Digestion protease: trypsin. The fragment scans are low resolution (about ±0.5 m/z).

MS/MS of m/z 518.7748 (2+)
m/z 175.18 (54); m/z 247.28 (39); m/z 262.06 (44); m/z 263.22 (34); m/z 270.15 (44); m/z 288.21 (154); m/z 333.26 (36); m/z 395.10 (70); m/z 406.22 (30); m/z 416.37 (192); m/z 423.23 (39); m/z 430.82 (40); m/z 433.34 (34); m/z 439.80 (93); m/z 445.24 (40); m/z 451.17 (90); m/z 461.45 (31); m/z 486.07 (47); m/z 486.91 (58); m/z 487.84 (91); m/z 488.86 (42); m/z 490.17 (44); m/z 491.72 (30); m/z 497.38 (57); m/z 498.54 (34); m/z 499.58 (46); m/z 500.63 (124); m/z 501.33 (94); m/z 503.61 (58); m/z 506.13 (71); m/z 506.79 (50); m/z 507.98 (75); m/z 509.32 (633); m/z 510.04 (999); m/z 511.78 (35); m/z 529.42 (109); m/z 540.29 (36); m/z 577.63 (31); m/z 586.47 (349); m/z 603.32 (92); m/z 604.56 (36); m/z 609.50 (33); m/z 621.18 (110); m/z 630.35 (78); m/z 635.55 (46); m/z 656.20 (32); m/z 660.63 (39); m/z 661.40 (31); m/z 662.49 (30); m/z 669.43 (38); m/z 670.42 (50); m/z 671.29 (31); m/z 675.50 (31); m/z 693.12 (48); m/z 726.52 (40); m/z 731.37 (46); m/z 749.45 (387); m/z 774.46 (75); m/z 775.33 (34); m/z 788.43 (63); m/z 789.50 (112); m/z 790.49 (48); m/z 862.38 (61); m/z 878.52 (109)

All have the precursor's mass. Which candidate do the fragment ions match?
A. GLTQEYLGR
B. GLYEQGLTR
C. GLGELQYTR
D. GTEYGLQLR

D, sequence GTEYGLQLR.

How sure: very high
Labelled peaks: y1 = 175.18 | y2 or b3 = 288.21 | y3 = 416.37 | b4-H2O = 433.34 | y7(2+) = 439.80 | b4 = 451.17 | parent-H2O(2+) = 510.04 | y4 = 529.42 | y5 = 586.47 | b6-H2O = 603.32 | b6 = 621.18 | y6 = 749.45 | b8 = 862.38 | y7 = 878.52